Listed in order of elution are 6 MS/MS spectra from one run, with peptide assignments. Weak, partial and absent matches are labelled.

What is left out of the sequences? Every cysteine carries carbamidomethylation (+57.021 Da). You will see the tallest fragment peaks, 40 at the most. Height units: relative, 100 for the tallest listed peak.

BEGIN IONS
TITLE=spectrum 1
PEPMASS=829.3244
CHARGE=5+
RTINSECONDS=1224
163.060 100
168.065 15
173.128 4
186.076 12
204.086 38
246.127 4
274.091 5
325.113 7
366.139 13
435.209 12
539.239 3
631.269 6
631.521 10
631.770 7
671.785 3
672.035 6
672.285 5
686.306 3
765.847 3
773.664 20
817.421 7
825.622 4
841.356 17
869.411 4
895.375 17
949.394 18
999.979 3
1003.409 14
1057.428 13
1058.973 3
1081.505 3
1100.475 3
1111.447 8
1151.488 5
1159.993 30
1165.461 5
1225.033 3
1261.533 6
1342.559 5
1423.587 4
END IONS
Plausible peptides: unidentified

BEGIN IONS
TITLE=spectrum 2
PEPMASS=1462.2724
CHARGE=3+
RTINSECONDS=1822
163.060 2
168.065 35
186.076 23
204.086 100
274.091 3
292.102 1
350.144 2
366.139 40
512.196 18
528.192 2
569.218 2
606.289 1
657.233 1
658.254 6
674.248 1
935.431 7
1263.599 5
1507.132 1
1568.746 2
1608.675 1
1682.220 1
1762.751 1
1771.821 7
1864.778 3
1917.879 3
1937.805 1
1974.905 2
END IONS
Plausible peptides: unidentified

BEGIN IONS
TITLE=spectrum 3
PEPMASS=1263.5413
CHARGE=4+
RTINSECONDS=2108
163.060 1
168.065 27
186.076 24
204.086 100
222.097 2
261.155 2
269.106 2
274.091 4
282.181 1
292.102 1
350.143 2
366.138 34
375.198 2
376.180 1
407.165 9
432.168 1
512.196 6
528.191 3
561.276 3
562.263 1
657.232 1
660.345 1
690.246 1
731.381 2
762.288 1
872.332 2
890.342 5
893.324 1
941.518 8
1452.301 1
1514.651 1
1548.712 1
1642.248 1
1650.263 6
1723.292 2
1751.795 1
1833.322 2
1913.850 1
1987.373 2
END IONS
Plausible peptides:
1) MHYDQSQPPYYNVTAM[+15.9949]NVPIAVWNGGK plus an N-glycan near 1955 Da; its composition is open, 0.90
Assignments:
ion	m/z
y3 +GGK	261.155
y4 +N	375.198
y5 +W	561.276
y6 +V	660.345
y7 +A	731.381
y9 +PI	941.518
b2 +MH	269.106
b3 +Y	432.168
b6 +DQS	762.288
b7 +Q	890.342
b7-18	872.332
ox HexNAc-2H2O	168.065
ox HexNAc-H2O	186.076
ox HexNAc	204.086
ox NeuAc-H2O	274.091
ox NeuAc	292.102
ox HexHexNAc	366.138
ox Hex2HexNAc	528.191
ox HexHexNAcNeuAc	657.232
Y0(2+)	1548.712
Y1(2+)	1650.263
Y2(2+)	1751.795
Y4(2+)	1913.850
internal-PIA	282.181

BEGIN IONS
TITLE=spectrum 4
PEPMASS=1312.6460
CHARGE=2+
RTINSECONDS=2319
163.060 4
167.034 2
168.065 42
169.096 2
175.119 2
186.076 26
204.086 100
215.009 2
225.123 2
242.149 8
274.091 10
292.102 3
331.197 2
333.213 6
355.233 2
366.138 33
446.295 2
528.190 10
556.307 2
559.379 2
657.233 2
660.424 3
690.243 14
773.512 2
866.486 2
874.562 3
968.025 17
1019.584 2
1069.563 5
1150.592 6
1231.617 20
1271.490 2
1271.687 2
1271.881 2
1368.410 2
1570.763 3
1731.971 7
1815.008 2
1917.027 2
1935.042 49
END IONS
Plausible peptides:
1) LQLSNGNMTLTLLSVK, glycosylated (about 892 Da of glycan, composition uncertain), 0.90
Assignments:
ion	m/z
y3 +SVK	333.213
y4 +L	446.295
y5 +L	559.379
y6 +T	660.424
y7 +L	773.512
y8 +T	874.562
b2 +LQ	242.149
b3 +L	355.233
b5 +SN	556.307
b2-17	225.123
ox HexNAc-2H2O	168.065
ox HexNAc-H2O	186.076
ox HexNAc	204.086
ox HexHexNAc	366.138
ox Hex2HexNAc	528.190
Y0(2+)	866.486
Y1(2+)	968.025
Y2(2+)	1069.563
Y3(2+)	1150.592
Y4(2+)	1231.617
Y0	1731.971
Y1	1935.042

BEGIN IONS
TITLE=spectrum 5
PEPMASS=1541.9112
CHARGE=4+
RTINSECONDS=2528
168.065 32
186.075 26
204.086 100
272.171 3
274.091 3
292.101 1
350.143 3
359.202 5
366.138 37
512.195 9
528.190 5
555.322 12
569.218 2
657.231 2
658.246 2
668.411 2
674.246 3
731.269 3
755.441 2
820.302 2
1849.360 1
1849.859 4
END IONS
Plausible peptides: not identified

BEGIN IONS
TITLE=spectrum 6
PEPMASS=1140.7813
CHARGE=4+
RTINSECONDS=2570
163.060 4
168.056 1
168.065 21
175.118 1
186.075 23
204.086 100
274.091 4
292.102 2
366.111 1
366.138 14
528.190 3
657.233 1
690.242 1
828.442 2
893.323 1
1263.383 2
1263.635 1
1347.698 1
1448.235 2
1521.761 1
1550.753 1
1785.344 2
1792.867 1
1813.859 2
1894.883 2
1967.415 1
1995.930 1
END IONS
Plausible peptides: no reliable match

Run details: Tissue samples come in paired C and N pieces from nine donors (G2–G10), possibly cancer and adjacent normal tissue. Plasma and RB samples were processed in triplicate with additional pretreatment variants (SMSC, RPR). Protein digestion was performed with trypsin. Fragmented using HCD.